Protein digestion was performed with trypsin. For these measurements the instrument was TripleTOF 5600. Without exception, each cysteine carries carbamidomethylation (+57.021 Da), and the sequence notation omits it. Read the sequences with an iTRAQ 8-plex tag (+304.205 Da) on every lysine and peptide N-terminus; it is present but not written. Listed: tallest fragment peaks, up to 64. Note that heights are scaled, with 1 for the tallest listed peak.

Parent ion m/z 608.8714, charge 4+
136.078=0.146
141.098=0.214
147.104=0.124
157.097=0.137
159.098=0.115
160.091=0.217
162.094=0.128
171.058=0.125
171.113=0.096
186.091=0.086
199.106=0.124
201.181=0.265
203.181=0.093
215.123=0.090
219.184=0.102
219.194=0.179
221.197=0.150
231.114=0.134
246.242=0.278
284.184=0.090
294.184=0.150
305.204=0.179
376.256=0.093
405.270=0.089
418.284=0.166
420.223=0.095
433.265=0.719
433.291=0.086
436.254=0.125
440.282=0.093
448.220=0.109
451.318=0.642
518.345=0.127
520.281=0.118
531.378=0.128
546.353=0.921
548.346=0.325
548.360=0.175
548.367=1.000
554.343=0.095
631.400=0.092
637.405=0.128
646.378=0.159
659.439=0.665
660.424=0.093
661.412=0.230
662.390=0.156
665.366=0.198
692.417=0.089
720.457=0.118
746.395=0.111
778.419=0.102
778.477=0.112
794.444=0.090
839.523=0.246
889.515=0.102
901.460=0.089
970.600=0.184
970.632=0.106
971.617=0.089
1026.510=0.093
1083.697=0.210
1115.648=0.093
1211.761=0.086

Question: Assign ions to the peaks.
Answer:
- 171.11: int(PT-CO)
- 199.11: int(PT)
- 405.27: a1
- 433.27: b1
- 451.32: y1
- 546.35: b2
- 548.37: y2
- 659.44: b3
- 720.46: y4
- 839.52: b5-H2O
- 970.63: b6
- 1083.70: b7
- 1211.76: b8

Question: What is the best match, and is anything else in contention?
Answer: QLLPTLLQGPSIFTAPK (prob. 0.99)

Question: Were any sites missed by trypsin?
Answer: No, none.

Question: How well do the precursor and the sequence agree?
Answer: The m/z calculates to 608.8739, so the error is -4.1 ppm.